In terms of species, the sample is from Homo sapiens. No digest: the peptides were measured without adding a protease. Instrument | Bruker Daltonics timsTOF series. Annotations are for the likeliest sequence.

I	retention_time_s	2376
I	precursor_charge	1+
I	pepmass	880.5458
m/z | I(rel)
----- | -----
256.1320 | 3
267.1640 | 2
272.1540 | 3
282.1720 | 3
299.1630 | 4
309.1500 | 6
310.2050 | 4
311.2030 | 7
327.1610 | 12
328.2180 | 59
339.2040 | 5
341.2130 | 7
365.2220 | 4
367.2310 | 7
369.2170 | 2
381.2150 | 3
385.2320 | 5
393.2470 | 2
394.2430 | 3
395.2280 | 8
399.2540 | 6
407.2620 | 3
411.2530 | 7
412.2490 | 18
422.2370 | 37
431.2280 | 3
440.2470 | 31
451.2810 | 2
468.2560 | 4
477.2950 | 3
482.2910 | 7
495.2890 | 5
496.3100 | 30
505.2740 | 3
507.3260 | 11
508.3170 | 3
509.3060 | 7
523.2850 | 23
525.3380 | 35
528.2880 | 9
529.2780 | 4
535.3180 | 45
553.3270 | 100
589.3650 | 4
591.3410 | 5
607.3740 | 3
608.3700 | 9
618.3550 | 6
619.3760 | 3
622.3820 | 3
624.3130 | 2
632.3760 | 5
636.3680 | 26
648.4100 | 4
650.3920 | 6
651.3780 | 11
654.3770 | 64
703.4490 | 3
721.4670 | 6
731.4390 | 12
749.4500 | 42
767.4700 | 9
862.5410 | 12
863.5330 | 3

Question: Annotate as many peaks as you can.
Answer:
y4 399.2540
y5 +P 496.3100
y7 +TG 654.3770
y8 +I 767.4700
b3 +IIT 328.2180
b4 +G 385.2320
b5 +P 482.2910
b6 +A 553.3270
b7 +P 650.3920
b8 +V 749.4500
y3-H2O 310.2050
y7-H2O 636.3680
b4-H2O 367.2310
b6-H2O 535.3180
b7-H2O 632.3760
b8-H2O 731.4390
a6 525.3380
a7 622.3820
parent-H2O 862.5410
parent-NH3 863.5330
int. ITG 272.1540
int. TGPA 327.1610

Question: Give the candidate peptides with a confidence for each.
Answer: IITGPAPVL
Conf.: 0.99

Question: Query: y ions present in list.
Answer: y4, y5, y7 and y8.